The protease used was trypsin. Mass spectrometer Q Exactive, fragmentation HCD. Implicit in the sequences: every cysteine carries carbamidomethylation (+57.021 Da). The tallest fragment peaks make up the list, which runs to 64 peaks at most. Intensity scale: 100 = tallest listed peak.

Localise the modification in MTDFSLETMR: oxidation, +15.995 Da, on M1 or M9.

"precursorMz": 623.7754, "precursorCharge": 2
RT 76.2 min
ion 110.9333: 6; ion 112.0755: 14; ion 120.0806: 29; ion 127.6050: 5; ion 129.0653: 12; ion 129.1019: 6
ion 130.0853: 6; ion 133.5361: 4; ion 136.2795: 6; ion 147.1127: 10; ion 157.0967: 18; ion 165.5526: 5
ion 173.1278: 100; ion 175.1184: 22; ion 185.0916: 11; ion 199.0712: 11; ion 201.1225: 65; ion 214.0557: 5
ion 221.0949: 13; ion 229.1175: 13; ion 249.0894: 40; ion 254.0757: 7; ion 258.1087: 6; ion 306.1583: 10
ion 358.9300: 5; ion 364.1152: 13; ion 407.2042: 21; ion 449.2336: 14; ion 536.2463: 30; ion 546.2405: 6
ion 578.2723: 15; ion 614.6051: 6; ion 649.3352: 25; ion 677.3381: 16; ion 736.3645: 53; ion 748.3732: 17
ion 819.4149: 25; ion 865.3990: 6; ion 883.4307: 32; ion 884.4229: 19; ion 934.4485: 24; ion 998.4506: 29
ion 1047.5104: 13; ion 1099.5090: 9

Checked against b2 at 249.0894, y6 at 736.3645 and y7 at 883.4307: M1 fits, no fit for M9. The location is M1: M[Oxidation]TDFSLETMR.

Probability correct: 99%
Peak labels: immonium F (120.08) | internal SL-CO (173.13) | y1 (175.12) | b2-CH4SO (185.09) | internal SL (201.12) | a2 (221.09) | b2 (249.09) | y2 (306.16) | b3 (364.12) | y3 (407.20) | y4 (536.25) | y5 (649.34) | y6 (736.36) | y7 (883.43) | y8 (998.45) | y9 (1099.51)